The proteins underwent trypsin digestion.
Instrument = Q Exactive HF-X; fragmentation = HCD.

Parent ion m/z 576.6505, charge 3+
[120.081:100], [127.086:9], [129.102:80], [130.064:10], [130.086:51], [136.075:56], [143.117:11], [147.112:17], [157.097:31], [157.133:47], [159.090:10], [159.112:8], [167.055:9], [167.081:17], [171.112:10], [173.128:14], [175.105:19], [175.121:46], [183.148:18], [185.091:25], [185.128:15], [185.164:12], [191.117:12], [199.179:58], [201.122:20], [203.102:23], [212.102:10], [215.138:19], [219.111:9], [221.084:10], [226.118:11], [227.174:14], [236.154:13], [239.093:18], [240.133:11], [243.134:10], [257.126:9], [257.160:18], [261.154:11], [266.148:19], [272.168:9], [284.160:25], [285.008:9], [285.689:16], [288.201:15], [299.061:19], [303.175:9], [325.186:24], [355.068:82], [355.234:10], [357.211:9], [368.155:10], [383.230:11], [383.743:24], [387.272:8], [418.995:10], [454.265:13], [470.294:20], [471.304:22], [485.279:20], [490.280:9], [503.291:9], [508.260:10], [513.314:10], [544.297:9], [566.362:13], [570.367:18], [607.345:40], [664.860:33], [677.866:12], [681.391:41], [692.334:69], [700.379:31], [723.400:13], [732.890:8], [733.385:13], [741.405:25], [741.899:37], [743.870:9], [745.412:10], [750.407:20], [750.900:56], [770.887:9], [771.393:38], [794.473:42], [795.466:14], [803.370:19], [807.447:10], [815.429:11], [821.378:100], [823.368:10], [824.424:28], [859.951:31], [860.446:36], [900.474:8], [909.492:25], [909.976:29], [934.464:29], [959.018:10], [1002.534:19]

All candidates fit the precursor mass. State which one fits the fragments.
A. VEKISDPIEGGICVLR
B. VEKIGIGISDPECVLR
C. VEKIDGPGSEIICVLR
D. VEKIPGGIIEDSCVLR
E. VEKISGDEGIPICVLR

VEKIPGGIIEDSCVLR, labeled D. Per candidate, the matched b and y ions number 7 for A, 7 for B, 7 for C, 12 for D and 7 for E.

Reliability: near certain
Interpreted peaks: 175.121 y_1, 201.122 a_2, 212.102 int PGG, 288.201 y_2, 325.186 int IPGG, 357.211 b_3, 387.272 y_3, 470.294 b_4, 490.280 y_4, 607.345 b_6-NH3, 681.391 b_7, 692.334 y_6, 741.405 y_14-H2O++, 741.899 y_14-NH3++, 750.407 y_14++, 794.473 b_8, 803.370 y_7-H2O, 821.378 y_7, 934.464 y_8